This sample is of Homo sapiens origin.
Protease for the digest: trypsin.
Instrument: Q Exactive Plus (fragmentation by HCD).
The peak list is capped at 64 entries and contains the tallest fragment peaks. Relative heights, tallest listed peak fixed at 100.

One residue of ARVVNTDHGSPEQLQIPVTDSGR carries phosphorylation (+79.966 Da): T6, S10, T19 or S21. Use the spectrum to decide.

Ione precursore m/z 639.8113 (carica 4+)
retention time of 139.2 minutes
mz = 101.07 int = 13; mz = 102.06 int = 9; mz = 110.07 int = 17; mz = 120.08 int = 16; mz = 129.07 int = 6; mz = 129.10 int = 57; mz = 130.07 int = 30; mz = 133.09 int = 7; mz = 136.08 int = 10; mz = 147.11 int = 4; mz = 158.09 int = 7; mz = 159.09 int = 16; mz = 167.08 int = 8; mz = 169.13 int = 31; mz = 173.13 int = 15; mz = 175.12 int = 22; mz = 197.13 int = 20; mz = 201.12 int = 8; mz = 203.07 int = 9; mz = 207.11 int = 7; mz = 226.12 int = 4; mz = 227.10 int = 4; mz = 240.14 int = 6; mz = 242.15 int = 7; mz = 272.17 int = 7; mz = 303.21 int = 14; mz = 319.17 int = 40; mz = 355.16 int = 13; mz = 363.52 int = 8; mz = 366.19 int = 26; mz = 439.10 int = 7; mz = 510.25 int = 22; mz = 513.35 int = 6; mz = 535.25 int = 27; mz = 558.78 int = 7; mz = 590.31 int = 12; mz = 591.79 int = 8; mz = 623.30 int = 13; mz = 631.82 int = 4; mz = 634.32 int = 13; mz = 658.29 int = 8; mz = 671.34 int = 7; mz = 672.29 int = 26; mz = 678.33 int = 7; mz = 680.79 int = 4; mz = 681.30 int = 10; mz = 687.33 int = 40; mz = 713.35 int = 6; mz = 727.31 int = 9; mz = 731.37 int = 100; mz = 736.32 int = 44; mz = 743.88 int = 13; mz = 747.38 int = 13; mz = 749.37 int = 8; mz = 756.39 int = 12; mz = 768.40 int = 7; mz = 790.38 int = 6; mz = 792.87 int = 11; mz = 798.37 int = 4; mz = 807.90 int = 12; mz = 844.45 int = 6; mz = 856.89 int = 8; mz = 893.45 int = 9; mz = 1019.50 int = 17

S10 is the modified position, so the peptide reads ARVVNTDHGS[+79.9663]PEQLQIPVTDSGR. On the basis of b7 at 756.39 and b8 at 893.45, the site that fits is S10, not T6. When tested against y5 at 535.25, y7 at 731.37 and b13++ at 736.32, the placement at S10 holds and the placement at T19 does not. y3 at 319.17, y7 at 731.37 and b13++ at 736.32 can be explained by S10 but not by S21.

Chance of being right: 98%
Ions assigned: 101.07 (Imm-Q), 102.06 (Imm-E), 110.07 (Imm-H), 158.09 (y1-NH3), 169.13 (int PV-CO), 173.13 (int VT-CO), 175.12 (y1), 197.13 (int PV), 201.12 (int VT), 203.07 (int DS), 227.10 (int PE), 242.15 (int QL), 319.17 (y3), 355.16 (int PEQ), 366.19 (y7++), 510.25 (b10-H3PO4++), 535.25 (y5), 558.78 (b11-H3PO4++), 623.30 (b12-H3PO4++), 634.32 (y6), 672.29 (b12++), 687.33 (b13-H3PO4++), 713.35 (y7-H2O), 727.31 (b13-H2O++), 731.37 (y7), 736.32 (b13++), 743.88 (b14-H3PO4++), 756.39 (b7), 792.87 (b14++), 807.90 (b15-H3PO4++), 844.45 (y8), 856.89 (b15++), 893.45 (b8), 1019.50 (b10-H3PO4)